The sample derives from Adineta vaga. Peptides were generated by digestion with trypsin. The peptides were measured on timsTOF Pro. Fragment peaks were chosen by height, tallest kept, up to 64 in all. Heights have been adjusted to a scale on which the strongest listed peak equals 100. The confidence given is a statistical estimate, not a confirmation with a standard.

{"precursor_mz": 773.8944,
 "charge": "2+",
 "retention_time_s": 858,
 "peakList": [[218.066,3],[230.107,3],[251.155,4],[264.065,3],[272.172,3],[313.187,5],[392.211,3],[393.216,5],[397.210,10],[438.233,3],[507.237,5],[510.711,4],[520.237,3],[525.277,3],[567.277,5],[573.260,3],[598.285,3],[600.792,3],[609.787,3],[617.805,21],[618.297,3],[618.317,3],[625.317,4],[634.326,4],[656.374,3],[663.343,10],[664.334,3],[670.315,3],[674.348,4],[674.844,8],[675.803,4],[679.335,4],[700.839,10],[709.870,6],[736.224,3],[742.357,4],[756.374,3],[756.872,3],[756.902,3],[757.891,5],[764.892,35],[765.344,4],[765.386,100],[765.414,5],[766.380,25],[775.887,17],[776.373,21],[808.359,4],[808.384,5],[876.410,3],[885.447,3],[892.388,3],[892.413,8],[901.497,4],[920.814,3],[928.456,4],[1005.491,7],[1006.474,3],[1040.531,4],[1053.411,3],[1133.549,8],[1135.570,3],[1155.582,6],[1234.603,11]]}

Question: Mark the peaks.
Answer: {"313.187": "b3+", "392.211": "y4+", "397.210": "b4-NH3+", "507.237": "y5+", "525.277": "b5-NH3+", "567.277": "y10++", "598.285": "b11-NH3++", "617.805": "y11++", "663.343": "y6+", "674.348": "y12++", "700.839": "b13++", "709.870": "y13++", "764.892": "precursor-H2O++", "765.386": "precursor-NH3++", "892.413": "y8+", "1005.491": "y9+", "1040.531": "b9+", "1133.549": "y10+", "1155.582": "b10+", "1234.603": "y11+"}

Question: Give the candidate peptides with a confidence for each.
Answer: QAITQLNDRN(+0.98)GTSK (99%)

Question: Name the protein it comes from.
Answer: H15 domain-containing protein (EDS130_LOCUS9677, A0A813ZHA2, Adineta ricciae), residues 52 to 65 (shared; other genes: 6).

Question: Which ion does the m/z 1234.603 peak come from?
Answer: The signal at m/z 1234.603 corresponds to y11+, namely the last 11 residues (TQLNDRNGTSK), charge 1+.